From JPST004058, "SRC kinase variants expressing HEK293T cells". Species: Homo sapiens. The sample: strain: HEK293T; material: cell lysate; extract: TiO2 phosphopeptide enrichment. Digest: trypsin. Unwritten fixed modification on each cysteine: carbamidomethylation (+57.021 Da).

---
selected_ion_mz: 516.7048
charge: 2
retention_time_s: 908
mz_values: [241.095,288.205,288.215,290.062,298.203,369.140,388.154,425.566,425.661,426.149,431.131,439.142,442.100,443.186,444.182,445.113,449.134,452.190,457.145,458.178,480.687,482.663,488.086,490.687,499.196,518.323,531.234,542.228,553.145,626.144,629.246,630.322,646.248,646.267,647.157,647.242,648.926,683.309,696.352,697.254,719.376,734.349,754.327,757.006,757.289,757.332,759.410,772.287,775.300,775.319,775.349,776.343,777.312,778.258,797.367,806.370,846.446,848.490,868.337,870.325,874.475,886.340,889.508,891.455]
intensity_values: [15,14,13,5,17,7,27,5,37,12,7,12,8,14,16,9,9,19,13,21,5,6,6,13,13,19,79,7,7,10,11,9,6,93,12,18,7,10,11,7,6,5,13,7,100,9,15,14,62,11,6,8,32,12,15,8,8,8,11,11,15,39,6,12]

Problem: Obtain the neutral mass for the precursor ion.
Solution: 1031.395 Da, which is the difference m/z − 1.00728 multiplied by 2.

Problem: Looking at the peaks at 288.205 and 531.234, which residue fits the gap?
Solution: The separation is 243.029, consistent with tyrosine (Y) with phosphorylation at residue mass 243.030.

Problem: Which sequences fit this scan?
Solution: EQEDY(+79.97)IR 99%

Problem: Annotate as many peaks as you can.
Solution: y2 (288.21), y3 (531.23), y4 (646.27), y5 (775.30), y5++ (388.15), y6++ (452.19), y5-H2O (757.29), y6-NH3 (886.34), y6-H2O++ (443.19), b3-H2O (369.14)

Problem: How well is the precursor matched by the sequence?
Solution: Error in ppm: -1.0 (calculated m/z 516.7053).

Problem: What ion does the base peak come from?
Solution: m/z 757.289: y5-H2O, the last 5 residues (EDYIR), charge 1+ after loss of water.

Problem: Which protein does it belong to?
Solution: Centrosomal protein of 170 kDa (CEP170, Q5SW79), residues 1287 to 1293 (not unique: other genes encoding it, 1).